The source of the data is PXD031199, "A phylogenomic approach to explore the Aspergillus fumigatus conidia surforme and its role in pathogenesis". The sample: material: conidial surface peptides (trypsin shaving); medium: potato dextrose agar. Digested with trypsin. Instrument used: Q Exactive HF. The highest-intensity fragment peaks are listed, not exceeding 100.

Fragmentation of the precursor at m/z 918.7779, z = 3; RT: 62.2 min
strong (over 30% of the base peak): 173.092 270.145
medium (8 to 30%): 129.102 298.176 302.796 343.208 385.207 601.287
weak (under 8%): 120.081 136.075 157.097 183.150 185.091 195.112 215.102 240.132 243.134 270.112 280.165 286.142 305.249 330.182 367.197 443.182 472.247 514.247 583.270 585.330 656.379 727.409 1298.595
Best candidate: SPLSSEPSEELEKEAADVVDASTLPPG
Match confidence: 0.90
Lower-ranked matches: none close
Mods: none
Theoretical neutral mass: 2753.3131 Da
Explained intensity: 74%
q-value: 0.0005
Precursor neutral mass: 2753.312 Da
Peak annotations: 270.145 is y3, 173.092 is y2, 298.176 is b3, 385.207 is b4, 601.287 is b6, 157.097 is a2, 583.270 is b6-H2O, 215.102 is int(DV), 367.197 is b4-H2O, 185.091 is b2, 514.247 is int(PLSSE), 195.112 is int(PP), 280.165 is b3-H2O, 286.142 is int(ADV), 243.134 is int(EL)